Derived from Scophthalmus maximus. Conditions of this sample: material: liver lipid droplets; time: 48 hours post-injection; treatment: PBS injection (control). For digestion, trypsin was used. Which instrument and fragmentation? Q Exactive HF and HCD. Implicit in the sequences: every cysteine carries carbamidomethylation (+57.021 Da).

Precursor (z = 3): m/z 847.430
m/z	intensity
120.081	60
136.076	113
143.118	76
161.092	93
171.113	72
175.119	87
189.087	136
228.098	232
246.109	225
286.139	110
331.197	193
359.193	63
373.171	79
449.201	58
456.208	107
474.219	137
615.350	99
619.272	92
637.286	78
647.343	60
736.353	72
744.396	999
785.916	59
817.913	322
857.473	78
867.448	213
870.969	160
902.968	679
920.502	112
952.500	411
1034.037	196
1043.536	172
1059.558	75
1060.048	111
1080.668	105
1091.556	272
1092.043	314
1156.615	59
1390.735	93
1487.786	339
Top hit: TSGLDYVAVM[+15.9949]PPHIADELPLTER [0.99]
Chemical formula: C112H178N28O37S
Calculated mass: 2539.2628 Da
Intensity explained: 91%
Backbone bonds with an ion: 16 of 22
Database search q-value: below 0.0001
Observed mass: 2539.268 Da
Order not fixed by the main ion series: T1-S2, A15-D16, E17-L18, P19-E22
What each peak is:
175.12 y1
615.35 y5
857.47 y7
1043.54 y9
1156.62 y10
647.34 y11²⁺
1390.74 y12
1487.79 y13
744.40 y13²⁺
817.91 y14²⁺
867.45 y15²⁺
902.97 y16²⁺
952.50 y17²⁺
1034.04 y18²⁺
1091.56 y19²⁺
189.09 b2
246.11 b3
359.19 b4
474.22 b5
637.29 b6
736.35 b7
785.92 y14-CH4SO²⁺
870.97 y16-CH4SO²⁺
920.50 y17-CH4SO²⁺
228.10 b3-H2O
456.21 b5-H2O
619.27 b6-H2O
161.09 a2
331.20 a4
143.12 int. GL-CO
171.11 int. GL
286.14 int. GLD
373.17 int. SGLD
449.20 int. GLDY
136.08 Imm-Y